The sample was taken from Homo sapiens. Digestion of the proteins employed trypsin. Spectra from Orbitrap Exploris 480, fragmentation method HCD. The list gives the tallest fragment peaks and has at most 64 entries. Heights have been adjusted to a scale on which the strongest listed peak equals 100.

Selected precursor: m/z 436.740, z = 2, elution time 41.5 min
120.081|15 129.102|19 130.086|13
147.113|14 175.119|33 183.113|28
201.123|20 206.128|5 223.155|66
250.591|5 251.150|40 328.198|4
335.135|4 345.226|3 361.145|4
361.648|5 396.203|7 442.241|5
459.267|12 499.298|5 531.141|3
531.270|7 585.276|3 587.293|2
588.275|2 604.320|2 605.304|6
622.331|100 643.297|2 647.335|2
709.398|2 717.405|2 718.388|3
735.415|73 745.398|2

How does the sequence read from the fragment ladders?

In neutral form, the 2+ precursor at m/z 436.740 has a mass of 871.465 Da.

From the C-terminus, the y series, with water plus one proton (19.018) as its origin:
y1 175.119: +156.101 = R
y3 345.226: +170.107 = a gap (could be A + V, or G + L/I, in either order)
y4 459.267: +114.041 = N
y5 622.331: +163.064 = Y
y6 735.415: +113.084 = L/I
Last y ion to whole peptide (MH+): 137.06 = H

b series (read from the N-terminus; start 1.007, a proton):
b2 251.150: +250.143 = a gap (could be H + L/I, in either order)
b ion 585.276: +334.126 = a stretch of undetermined residues
From the end of the b ladder to the whole peptide (MH+, less water): 269.19 = a gap (could be L/I + R, in either order)

Given the precursor mass, the b ion at 585.276 and the y ion at 345.226 break bonds that are 57.02 apart: G
Given the precursor mass, the b ion at 585.276 and the y ion at 175.119 break bonds that are 113.09 apart: L/I

The matched peptide reads HLYNGLR and has a calculated mass of 871.466 Da. These steps cannot tell L from I.

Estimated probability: 0.99
What each peak is: y1 175.119 | y3 345.226 | y4 459.267 | y5 622.331 | y6 735.415 | b2 251.150 | b5 585.276 | y3-NH3 328.198 | y4-NH3 442.241 | y5-NH3 605.304 | y6-NH3 718.388 | b3-H2O 396.203 | a2 223.155 | internal-YNG 335.135